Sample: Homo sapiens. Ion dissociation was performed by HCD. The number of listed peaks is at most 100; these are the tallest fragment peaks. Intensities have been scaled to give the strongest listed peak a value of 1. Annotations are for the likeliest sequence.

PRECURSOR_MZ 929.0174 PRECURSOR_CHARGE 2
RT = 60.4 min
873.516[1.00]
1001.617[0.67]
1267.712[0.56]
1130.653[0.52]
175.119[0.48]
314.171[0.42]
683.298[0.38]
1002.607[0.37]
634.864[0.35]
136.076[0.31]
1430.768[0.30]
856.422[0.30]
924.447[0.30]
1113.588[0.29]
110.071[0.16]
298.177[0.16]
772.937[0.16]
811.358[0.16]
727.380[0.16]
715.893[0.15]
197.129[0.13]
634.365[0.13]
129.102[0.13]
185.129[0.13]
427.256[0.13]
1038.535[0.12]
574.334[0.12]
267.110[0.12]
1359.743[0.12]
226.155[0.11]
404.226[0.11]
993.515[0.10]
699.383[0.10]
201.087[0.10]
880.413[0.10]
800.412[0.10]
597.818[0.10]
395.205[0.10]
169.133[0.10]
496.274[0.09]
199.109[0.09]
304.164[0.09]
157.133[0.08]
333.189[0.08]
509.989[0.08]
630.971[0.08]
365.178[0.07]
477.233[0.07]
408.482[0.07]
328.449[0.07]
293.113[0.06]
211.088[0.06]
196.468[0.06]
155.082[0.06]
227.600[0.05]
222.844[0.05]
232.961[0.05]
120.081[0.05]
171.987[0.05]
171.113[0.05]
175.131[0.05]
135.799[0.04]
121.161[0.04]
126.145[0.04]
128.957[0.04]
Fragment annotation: 110.07 (H immonium), 120.08 (F immonium), 136.08 (Y immonium), 157.13 (a2+), 175.12 (y1+), 185.13 (b2+), 201.09 (internal-AQ[+0.9840]), 226.16 (internal-KP), 267.11 (internal-HE), 304.16 (y2+), 314.17 (b3+), 395.21 (internal-HEK), 427.26 (b4+), 477.23 (internal-AQ[+0.9840]LY), 597.82 (b10++), 634.37 (y10++), 699.38 (a6+), 715.89 (y11++), 727.38 (b6+), 856.42 (b7+), 873.52 (y7+), 1001.62 (y8+), 1130.65 (y9+), 1267.71 (y10+), 1430.77 (y11+)
Candidate: LAQ[+0.9840]LYHEKPLVFLER (0.99)
Modified residues: deamidation on Q3 | Chemical formula: C88H137N21O23 | Calculated mass: 1856.0196 Da | Explained intensity: 58% | Bond coverage: 10 of 14 | Protein match: Coiled-coil domain-containing protein 97 (CCDC97, Q96F63) | Neutral mass: 1856.020 Da
Probable second peptide in the scan: ATPVALDSDTSGAENAAVSAMLHAVAASR, charge 3, m/z 928.46; its peaks: 333.19 (y3+), 404.23 (y4+), 574.33 (y6+), 1113.59 (y11+)